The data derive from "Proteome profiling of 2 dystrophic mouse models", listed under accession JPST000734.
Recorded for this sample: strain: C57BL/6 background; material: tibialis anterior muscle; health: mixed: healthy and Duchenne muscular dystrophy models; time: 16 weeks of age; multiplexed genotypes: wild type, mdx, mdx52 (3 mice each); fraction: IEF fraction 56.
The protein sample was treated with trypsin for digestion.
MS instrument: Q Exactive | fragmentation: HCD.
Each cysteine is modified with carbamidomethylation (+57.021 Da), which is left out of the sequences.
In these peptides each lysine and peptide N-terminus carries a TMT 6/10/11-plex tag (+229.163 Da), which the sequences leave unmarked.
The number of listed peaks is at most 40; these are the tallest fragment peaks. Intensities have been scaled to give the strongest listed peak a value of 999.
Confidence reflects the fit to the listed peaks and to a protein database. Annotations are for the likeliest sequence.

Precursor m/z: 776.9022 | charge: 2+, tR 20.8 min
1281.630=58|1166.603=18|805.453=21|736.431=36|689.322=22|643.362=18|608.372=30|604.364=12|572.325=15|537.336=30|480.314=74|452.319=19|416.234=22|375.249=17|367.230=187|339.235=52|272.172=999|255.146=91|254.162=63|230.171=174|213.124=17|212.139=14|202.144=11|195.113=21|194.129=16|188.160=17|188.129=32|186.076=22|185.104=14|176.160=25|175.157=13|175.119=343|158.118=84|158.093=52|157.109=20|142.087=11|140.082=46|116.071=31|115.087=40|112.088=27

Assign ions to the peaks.
175.119,y1 +R
272.172,y2 +P
367.230,b1 +H
480.314,b2 +I
537.336,b3 +G
608.372,b4 +A
736.431,b5 +Q
1166.603,b9
1281.630,b10 +D
157.109,y1-H2O
158.093,y1-NH3
254.162,y2-H2O
255.146,y2-NH3
805.453,b6-H2O
339.235,a1
452.319,a2
112.088,Imm-R-NH3
230.171,whole tag

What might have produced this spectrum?
HIGAQSVEDDPR
Probability: 99%